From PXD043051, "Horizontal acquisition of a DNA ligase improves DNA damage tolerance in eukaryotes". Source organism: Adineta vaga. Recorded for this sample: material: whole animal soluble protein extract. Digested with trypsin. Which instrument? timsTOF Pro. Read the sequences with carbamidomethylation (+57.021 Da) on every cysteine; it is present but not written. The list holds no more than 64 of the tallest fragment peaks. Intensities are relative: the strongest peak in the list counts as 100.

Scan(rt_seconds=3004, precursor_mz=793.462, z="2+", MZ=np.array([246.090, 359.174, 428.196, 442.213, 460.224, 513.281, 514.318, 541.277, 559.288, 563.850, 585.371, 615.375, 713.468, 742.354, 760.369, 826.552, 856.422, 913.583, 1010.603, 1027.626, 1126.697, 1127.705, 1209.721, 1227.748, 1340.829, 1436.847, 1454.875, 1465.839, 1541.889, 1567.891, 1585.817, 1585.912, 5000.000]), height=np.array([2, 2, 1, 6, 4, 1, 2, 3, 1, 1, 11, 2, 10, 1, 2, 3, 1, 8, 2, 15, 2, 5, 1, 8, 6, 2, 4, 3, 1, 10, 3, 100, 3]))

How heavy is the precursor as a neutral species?
Applying (m/z − 1.00728) × 2 yields 1584.909 Da.

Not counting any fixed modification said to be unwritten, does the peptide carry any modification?
Negative.

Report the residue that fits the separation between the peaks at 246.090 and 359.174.
With a residue mass of 113.084, leucine or isoleucine (L/I) matches the gap of 113.084.

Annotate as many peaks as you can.
246.090	b2
359.174	b3
442.213	b4-H2O
460.224	b4
514.318	y9^2+
541.277	b5-H2O
559.288	b5
563.850	y10^2+
585.371	y5
713.468	y6
742.354	b7-H2O
760.369	b7
826.552	y7
856.422	b8-NH3
913.583	y8
1010.603	y9-NH3
1027.626	y9
1126.697	y10
1209.721	y11-H2O
1227.748	y11
1340.829	y12
1436.847	y13-H2O
1454.875	y13
1585.912	prec

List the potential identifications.
MNLTVNSIKPTIVR
How sure: 99%

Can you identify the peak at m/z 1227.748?
The ion y11 accounts for m/z 1227.748: the last 11 residues (TVNSIKPTIVR), charge 1+.